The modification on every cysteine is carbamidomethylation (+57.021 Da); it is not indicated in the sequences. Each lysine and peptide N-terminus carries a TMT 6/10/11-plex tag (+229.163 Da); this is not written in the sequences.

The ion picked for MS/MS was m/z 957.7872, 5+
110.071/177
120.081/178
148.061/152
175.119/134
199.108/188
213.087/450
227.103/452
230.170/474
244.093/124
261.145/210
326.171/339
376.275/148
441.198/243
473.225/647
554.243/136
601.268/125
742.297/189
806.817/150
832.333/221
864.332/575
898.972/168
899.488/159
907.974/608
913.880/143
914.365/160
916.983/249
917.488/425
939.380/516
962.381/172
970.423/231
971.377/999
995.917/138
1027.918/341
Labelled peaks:
971.377 b15²⁺
473.225 y4
864.332 b13²⁺
230.170 tag ion
227.103 PE internal
213.087 PD internal
1027.918 b16²⁺
326.171 DLP internal
441.198 PEVD internal
970.423 b6
261.145 y2
742.297 b11²⁺
199.108 PE-CO internal
120.081 F immonium
110.071 H immonium
962.381 b15-H2O²⁺
148.061 y1
806.817 b12²⁺
554.243 b7²⁺
244.093 QD internal
Proposed peptides:
1. FSEMMDHM[Oxidation]GGDEDVDLPEVDGADDDSQDS[Phospho]DDEKMPDLE [45%]
2. FSEMMDHM[Oxidation]GGDEDVDLPEVDGADDDS[Phospho]QDSDDEKMPDLE [40%]
Measured neutral mass: 4783.900 Da

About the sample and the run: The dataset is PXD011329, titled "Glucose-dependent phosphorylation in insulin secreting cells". The analysed material came from Rattus norvegicus. Experimental condition: strain: INS-1E; material: cell lysate; medium: Krebs-Ringer bicarbonate HEPES buffer; extract: TiO2 phosphopeptide-enriched; multiplexed conditions: high glucose 16.7 mM and low glucose 2.5 mM at 5, 30 and 60 min. The protease here was trypsin. Instrument = LTQ Orbitrap Elite.